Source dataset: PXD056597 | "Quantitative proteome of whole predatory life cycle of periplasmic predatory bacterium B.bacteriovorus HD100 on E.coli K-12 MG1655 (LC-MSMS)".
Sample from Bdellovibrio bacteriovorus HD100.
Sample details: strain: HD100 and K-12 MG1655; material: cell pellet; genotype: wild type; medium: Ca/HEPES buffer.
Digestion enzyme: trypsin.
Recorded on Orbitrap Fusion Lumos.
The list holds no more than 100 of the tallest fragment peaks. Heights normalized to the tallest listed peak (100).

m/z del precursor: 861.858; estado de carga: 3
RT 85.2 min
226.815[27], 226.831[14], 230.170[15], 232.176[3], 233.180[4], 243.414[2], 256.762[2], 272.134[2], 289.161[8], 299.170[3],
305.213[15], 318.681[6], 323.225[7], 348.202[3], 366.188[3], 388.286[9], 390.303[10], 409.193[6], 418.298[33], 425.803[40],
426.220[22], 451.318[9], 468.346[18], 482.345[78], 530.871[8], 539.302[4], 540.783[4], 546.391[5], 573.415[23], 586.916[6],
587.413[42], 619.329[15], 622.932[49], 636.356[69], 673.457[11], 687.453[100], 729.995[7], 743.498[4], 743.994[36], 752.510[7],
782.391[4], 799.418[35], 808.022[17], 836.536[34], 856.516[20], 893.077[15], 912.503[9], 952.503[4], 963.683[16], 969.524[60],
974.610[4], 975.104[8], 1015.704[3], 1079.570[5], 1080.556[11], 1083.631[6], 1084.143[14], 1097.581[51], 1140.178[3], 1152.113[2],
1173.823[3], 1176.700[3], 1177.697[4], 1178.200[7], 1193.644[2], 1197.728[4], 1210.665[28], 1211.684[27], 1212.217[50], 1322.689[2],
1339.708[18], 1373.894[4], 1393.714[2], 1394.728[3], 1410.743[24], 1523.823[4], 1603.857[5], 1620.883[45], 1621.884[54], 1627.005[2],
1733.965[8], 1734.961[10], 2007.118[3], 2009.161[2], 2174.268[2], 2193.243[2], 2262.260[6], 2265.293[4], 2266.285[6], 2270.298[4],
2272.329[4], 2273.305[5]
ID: [TMTpro]-IK[TMTpro]LPLAEIQGLYPIHNR (prob. 0.99)
Calculated monoisotopic mass: 2582.5558 Da
Bond coverage: 15 of 16
Protein: Lipoprotein (Bd3129, Q6MIM5)
Residues whose order the peaks leave open: N16-R17
Peak annotations: 289.161 is y2, 426.220 is y3, 539.302 is y4, 636.356 is y5, 318.681 is y5²⁺, 799.418 is y6, 912.503 is y7, 969.524 is y8, 1097.581 is y9, 1210.665 is y10, 1339.708 is y11, 1410.743 is y12, 1523.823 is y13, 1620.883 is y14, 1733.965 is y15, 1083.631 is y16²⁺, 418.298 is b1, 425.803 is b2²⁺, 963.683 is b3, 482.345 is b3²⁺, 530.871 is b4²⁺, 1173.823 is b5, 587.413 is b5²⁺, 622.932 is b6²⁺, 1373.894 is b7, 687.453 is b7²⁺, 743.994 is b8²⁺, 808.022 is b9²⁺, 836.536 is b10²⁺, 893.077 is b11²⁺, 974.610 is b12²⁺, 272.134 is y2-NH3, 409.193 is y3-NH3, 619.329 is y5-NH3, 782.391 is y6-NH3, 952.503 is y8-NH3, 1080.556 is y9-NH3, 540.783 is y9-NH3²⁺, 1193.644 is y10-NH3, 1322.689 is y11-NH3, 1393.714 is y12-NH3, 1603.857 is y14-NH3, 390.303 is a1, 299.170 is internal IQG, 348.202 is internal PIH, 546.391 is internal K[TMTpro]L, 305.213 is intact tag, 975.104 is b12²⁺ M+1, 1394.728 is y12-NH3 M+1, 1621.884 is y14 M+1, 1734.961 is y15 M+1